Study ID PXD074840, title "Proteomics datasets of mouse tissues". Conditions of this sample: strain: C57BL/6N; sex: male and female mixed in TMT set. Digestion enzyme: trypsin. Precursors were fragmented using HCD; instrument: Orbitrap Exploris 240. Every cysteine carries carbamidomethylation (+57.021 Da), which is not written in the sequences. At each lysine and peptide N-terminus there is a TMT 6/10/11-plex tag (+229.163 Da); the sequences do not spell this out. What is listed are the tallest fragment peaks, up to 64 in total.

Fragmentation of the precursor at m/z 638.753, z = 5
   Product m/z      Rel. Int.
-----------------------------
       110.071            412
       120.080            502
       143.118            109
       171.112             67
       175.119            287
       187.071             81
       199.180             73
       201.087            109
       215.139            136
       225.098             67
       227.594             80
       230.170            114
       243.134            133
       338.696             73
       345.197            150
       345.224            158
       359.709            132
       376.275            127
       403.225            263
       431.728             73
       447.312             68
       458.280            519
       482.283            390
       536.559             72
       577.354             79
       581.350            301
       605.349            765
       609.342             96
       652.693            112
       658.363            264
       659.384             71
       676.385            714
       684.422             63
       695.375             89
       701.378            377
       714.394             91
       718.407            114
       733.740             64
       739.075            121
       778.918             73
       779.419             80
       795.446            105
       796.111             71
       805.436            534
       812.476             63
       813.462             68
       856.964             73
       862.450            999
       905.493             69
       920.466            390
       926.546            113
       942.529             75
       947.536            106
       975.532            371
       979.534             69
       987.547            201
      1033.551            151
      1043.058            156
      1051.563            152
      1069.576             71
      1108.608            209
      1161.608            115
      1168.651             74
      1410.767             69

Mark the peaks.
| m/z | ion |
|---|---|
| 110.071 | immonium H |
| 120.080 | immonium F |
| 143.118 | int GL-CO |
| 171.112 | int GL |
| 175.119 | y1 |
| 187.071 | int EG |
| 201.087 | int AE |
| 215.139 | int LE-CO |
| 225.098 | int SH |
| 230.170 | tag ion |
| 243.134 | int LE |
| 345.197 | b1 |
| 345.224 | y3 |
| 359.709 | y6 2+ |
| 403.225 | y7 2+ |
| 458.280 | b2 |
| 482.283 | y4 |
| 577.354 | a3 |
| 581.350 | y5 |
| 605.349 | b3 |
| 609.342 | y16 3+ |
| 658.363 | y17 3+ |
| 676.385 | b4 |
| 701.378 | y18 3+ |
| 718.407 | y6 |
| 739.075 | y19 3+ |
| 778.918 | y14 2+ |
| 779.419 | y14 2+ M+1 |
| 856.964 | y15 2+ |
| 862.450 | b6 |
| 920.466 | y8 |
| 942.529 | b15-NH3 2+ |
| 947.536 | a7 |
| 975.532 | b7 |
| 1033.551 | y9 |
| 1043.058 | y18-NH3 2+ |
| 1051.563 | y18 2+ |
| 1161.608 | y10 |

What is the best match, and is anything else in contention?
DLFAEGLLEFLRPAVQQLDSHVHAVR (prob. 99%)